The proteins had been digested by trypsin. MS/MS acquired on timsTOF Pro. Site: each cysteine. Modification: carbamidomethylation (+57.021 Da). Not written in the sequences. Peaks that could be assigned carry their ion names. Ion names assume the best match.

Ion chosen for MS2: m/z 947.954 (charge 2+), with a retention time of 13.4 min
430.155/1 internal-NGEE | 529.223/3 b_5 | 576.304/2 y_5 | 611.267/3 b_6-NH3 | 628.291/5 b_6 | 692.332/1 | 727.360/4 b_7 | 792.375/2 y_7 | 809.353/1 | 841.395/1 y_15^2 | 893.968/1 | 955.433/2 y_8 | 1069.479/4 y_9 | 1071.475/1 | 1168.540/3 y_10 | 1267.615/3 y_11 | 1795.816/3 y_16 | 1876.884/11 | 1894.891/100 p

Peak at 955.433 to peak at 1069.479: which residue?
Peak-to-peak difference 114.046; matches asparagine (N), residue mass 114.043.

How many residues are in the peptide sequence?
Length: 17 residues.

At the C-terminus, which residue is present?
Lysine (K).

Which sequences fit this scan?
- VNGEEVVVNYTDKDGEK (prob. 99%)

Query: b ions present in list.
b5, b6 and b7.

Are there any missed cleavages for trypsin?
1, located after K13.

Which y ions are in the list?
y5, y7, y8, y9, y10, y11, y15 and y16.

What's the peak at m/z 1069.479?
Identity of m/z 1069.479: y_9 - the last 9 residues (NYTDKDGEK), charge 1+.